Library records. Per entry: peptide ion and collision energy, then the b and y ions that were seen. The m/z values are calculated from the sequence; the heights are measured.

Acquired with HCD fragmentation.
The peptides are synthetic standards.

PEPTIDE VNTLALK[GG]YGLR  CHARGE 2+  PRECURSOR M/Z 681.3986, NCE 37
175.119 (0.25) <y1+>
214.119 (0.31) <b2+>
288.203 (0.04) <y2+>
315.166 (0.26) <b3+>
345.224 (0.14) <y3+>
508.288 (0.26) <y4+>
750.426 (0.37) <y5+>
863.510 (0.49) <y6+>
934.547 (1.00) <y7+>
1047.631 (0.36) <y8+>
1148.679 (0.50) <y9+>
1262.722 (0.05) <y10+>

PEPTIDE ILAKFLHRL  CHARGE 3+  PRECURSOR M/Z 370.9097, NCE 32
132.102 (0.09) <y1+>
213.135 (0.02) <y3++>
227.175 (0.02) <b2+>
269.677 (0.02) <y4++>
288.203 (0.11) <y2+>
343.211 (0.04) <y5++>
407.258 (0.17) <y6++>
425.262 (0.39) <y3+>
442.777 (0.15) <y7++>
499.319 (0.06) <y8++>
538.346 (0.49) <y4+>
685.414 (1.00) <y5+>
813.509 (0.18) <y6+>
884.547 (0.08) <y7+>

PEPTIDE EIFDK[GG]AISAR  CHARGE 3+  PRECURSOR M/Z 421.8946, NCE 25
167.098 (0.02) <y3++>
175.119 (0.07) <y1+>
223.640 (0.05) <y4++>
243.134 (0.09) <b2+>
246.156 (0.05) <y2+>
259.158 (0.01) <y5++>
333.188 (1.00) <y3+>
380.227 (0.08) <y6++>
437.741 (0.06) <y7++>
446.272 (0.51) <y4+>
511.275 (0.21) <y8++>
517.309 (0.32) <y5+>
759.447 (0.03) <y6+>
818.404 (0.02) <b6+>
874.474 (0.03) <y7+>

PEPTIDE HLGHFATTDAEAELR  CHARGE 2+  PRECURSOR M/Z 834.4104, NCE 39
175.119 (0.64) <y1+>
251.150 (1.00) <b2+>
288.203 (0.71) <y2+>
308.172 (0.52) <b3+>
417.246 (0.25) <y3+>
445.231 (0.15) <b4+>
488.283 (0.43) <y4+>
490.733 (0.08) <b9++>
592.299 (0.09) <b5+>
617.325 (0.05) <y5+>
663.336 (0.04) <b6+>
688.362 (0.92) <y6+>
803.389 (0.10) <y7+>
904.437 (0.16) <y8+>
1005.485 (0.34) <y9+>
1076.522 (0.67) <y10+>
1223.590 (0.69) <y11+>
1360.649 (0.20) <y12+>
1417.671 (0.47) <y13+>
1530.755 (0.07) <y14+>

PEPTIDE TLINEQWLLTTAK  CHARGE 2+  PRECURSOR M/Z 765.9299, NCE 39
147.113 (0.19) <y1+>
215.139 (1.00) <b2+>
218.150 (0.21) <y2+>
319.198 (0.24) <y3+>
328.223 (0.07) <b3+>
420.245 (0.49) <y4+>
442.266 (0.02) <b4+>
533.329 (0.34) <y5+>
571.309 (0.04) <b5+>
646.413 (0.21) <y6+>
832.493 (0.17) <y7+>
885.446 (0.02) <b7+>
960.551 (0.07) <y8+>
1089.594 (0.06) <y9+>
1203.637 (0.10) <y10+>
1316.721 (0.03) <y11+>

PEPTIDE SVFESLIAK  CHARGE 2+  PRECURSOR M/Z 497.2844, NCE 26
147.113 (0.02) <y1+>
187.108 (0.35) <b2+>
218.150 (0.05) <y2+>
331.234 (0.04) <y3+>
334.176 (0.03) <b3+>
404.234 (0.25) <y7++>
444.318 (0.02) <y4+>
453.768 (0.01) <y8++>
531.350 (0.18) <y5+>
660.393 (0.19) <y6+>
807.461 (1.00) <y7+>

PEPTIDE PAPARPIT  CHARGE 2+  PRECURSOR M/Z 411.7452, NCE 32
120.066 (0.06) <y1+>
169.097 (0.21) <b2+>
327.700 (0.27) <y6++>
330.202 (0.03) <y3+>
486.303 (0.04) <y4+>
557.341 (0.18) <y5+>
654.393 (1.00) <y6+>
725.430 (0.23) <y7+>

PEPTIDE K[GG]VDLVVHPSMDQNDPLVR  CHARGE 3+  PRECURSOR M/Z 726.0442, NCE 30
175.119 (0.13) <y1+>
274.187 (0.03) <y2+>
342.214 (0.16) <b2+>
453.264 (0.08) <b7++>
457.241 (0.09) <b3+>
484.324 (1.00) <y4+>
545.306 (0.04) <b9++>
570.325 (0.07) <b4+>
599.351 (0.04) <y5+>
636.306 (0.54) <y11++>
669.393 (0.09) <b5+>
704.836 (0.27) <y12++>
713.394 (0.08) <y6+>
754.370 (0.10) <y13++>
768.461 (0.16) <b6+>
803.904 (0.12) <y14++>
841.453 (0.17) <y7+>
846.904 (0.11) <b14++>
860.446 (0.16) <y15++>
905.520 (0.18) <b7+>
917.959 (0.76) <y16++>
956.480 (0.15) <y8+>
967.494 (0.18) <y17++>
1087.520 (0.09) <y9+>
1174.552 (0.11) <y10+>
1271.605 (0.55) <y11+>
1408.664 (0.07) <y12+>